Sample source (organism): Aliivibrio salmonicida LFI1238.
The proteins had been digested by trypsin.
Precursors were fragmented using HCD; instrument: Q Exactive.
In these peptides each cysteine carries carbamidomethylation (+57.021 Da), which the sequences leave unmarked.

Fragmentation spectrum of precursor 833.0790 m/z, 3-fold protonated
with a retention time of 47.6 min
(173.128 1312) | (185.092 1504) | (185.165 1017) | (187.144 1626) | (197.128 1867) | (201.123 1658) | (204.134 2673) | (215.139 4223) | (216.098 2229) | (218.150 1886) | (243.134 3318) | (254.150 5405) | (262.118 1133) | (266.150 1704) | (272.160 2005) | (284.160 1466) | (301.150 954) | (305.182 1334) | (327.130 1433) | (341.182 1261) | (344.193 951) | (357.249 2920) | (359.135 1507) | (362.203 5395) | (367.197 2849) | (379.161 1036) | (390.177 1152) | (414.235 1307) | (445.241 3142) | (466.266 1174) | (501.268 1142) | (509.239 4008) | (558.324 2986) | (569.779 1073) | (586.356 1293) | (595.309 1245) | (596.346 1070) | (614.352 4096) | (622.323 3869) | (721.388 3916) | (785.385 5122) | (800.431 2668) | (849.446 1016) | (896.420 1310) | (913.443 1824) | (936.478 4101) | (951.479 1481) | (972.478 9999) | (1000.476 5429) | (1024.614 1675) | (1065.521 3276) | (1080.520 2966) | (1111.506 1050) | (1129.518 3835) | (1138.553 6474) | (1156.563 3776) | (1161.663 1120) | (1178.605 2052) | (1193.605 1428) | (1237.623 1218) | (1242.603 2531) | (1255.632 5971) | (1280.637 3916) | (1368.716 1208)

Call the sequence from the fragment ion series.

The precursor at m/z 833.0790, charge 3+, has a neutral mass of 2496.215 Da.

Series: y; read from: C-terminus; start: water plus a proton (19.018):
y2 218.150: +199.132 = a gap that may be A + K (this step gives no order)
y3 305.182: +87.032 = S
y4 362.203: +57.021 = G
y5 509.239: +147.036 = M(+15.99)
y6 622.323: +113.084 = L/I
y7 785.385: +163.062 = Y
y8 913.443: +128.058 = Q
y9 1000.476: +87.033 = S
y10 1129.518: +129.042 = E
y11 1242.603: +113.085 = L/I
Last y -> MH+ (whole peptide): 1254.62 = a stretch that the mass alone does not identify

b series (read from the N-terminus; start 1.007, a proton):
b? 301.150: +300.143 = a stretch that the mass alone does not identify
b? 414.235: +113.085 = L/I
b? 501.268: +87.033 = S
b? 614.352: +113.084 = L/I
b? 800.431: +186.079 = W
b? 972.478: +172.047 = a gap that may be D + G (this step gives no order)
b? 1156.563: +184.085 = a gap that may be P + S (this step gives no order)
b? 1255.632: +99.069 = V
b? 1368.716: +113.084 = L/I

That gives [gap 300.143]LSLW[gap 172.047][gap 184.085]VLESQYLM(ox)GS[gap 199.132]; these steps do not settle the rest. Any L could be I.

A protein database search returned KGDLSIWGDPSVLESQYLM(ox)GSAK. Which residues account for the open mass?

Gap 300.143 -> KGD (300.143)
Gap 172.047 -> GD (172.048)
Gap 184.085 -> PS (184.085)
Gap 199.132 -> AK (199.132)
Its calculated mass is 2496.221 Da, and the precursor gives 2496.215.

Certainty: very strong
Peak annotations: internal-PS at 185.092, y2-NH3+ at 201.123, internal-SQ at 216.098, y2+ at 218.150, internal-LE at 243.134, internal-PSV-H2O at 266.150, internal-PSV at 284.160, b3+ at 301.150, y3+ at 305.182, y4-H2O+ at 344.193, internal-WGD at 359.135, y4+ at 362.203, internal-SQY at 379.161, b4+ at 414.235, y5-CH4SO+ at 445.241, b5+ at 501.268, y5+ at 509.239, y6-CH4SO+ at 558.324, b11-H2O++ at 569.779, a6+ at 586.356, b6-H2O+ at 596.346, b6+ at 614.352, y6+ at 622.323, y7-CH4SO+ at 721.388, y7+ at 785.385, b7+ at 800.431, y8-CH4SO+ at 849.446, y8-NH3+ at 896.420, y8+ at 913.443, y9-CH4SO+ at 936.478, b9+ at 972.478, y9+ at 1000.476, y10-CH4SO+ at 1065.521, y10-H2O+ at 1111.506, y10+ at 1129.518, b11-H2O+ at 1138.553, b11+ at 1156.563, y11-CH4SO+ at 1178.605, b12-H2O+ at 1237.623, y11+ at 1242.603, b12+ at 1255.632, b13+ at 1368.716
Probable second peptide in the scan: LTGISIEDLQEVYGK [z=2] - y2+ at 204.134, b2+ at 215.139, b3+ at 272.160, y3+ at 367.197, y4+ at 466.266, y5+ at 595.309, y8+ at 951.479, y9+ at 1080.520, y10+ at 1193.605, y11+ at 1280.637